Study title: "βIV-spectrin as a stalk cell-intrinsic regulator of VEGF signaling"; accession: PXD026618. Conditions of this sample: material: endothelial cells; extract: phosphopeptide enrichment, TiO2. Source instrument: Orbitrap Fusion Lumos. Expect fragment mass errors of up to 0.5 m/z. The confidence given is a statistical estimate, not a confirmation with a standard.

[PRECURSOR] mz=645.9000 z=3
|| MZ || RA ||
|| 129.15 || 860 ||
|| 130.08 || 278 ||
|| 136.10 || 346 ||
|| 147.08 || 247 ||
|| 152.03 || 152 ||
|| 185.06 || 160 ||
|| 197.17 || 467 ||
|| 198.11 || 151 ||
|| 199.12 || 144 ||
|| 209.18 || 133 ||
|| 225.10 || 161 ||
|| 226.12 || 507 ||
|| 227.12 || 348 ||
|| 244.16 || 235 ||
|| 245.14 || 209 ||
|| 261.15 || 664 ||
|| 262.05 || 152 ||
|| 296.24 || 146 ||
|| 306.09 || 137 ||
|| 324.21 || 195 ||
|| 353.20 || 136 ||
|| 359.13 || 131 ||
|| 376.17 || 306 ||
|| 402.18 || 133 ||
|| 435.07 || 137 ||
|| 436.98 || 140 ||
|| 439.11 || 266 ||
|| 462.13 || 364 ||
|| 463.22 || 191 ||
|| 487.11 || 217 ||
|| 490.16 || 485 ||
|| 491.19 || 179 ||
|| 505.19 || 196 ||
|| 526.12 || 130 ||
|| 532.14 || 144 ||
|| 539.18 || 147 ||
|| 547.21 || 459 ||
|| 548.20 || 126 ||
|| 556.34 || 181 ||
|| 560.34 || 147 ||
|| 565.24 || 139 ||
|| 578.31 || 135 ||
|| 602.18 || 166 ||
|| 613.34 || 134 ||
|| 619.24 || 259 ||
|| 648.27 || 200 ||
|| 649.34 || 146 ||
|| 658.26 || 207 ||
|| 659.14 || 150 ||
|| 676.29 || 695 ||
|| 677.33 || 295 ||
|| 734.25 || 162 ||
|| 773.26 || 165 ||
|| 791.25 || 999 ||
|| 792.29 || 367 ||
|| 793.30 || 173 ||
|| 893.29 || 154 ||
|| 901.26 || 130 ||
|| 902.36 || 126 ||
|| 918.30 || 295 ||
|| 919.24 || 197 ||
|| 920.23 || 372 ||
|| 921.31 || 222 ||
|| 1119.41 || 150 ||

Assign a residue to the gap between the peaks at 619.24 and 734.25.
With a residue mass of 115.03, aspartate (D) matches the gap of 115.01.

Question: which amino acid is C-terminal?
Lysine [K].

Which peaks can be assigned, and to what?
147.08 → y_1 +K
261.15 → y_2 +N
376.17 → y_3 +D
505.19 → y_4 +E
619.24 → y_5 +N
734.25 → y_6 +D
901.26 → y_7 +S[+79.9663]
225.10 → b_2 +[-17.0265]-QL
353.20 → b_3 +Q
490.16 → b_4 +H
547.21 → b_5 +G
676.29 → b_6 +E
791.25 → b_7 +D
920.23 → b_8 +E
129.15 → y_1-H2O
359.13 → y_3-NH3
402.18 → y_7-H3PO4 2+
918.30 → y_8-H3PO4
658.26 → b_6-H2O
773.26 → b_7-H2O
197.17 → a_2
648.27 → a_6
602.18 → y_5-NH3 or b_10 2+
613.34 → precursor-H3PO4 3+
491.19 → b_4 M+1
548.20 → b_5 M+1
677.33 → b_6 M+1
919.24 → y_8-H3PO4 M+1
921.31 → b_8 M+1

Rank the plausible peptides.
[-17.0265]-QLQHGEDEDS[+79.9663]DNEDNK, near certain

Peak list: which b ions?
b2, b3, b4, b5, b6, b7 and b8.

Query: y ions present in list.
y1, y2, y3, y4, y5, y6 and y7.

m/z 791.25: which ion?
The ion b_7 accounts for m/z 791.25: the first 7 residues (QLQHGED), charge 1+.

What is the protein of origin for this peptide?
Myb-binding protein 1A (Mybbp1a, Q7TPV4), residues 713 to 728.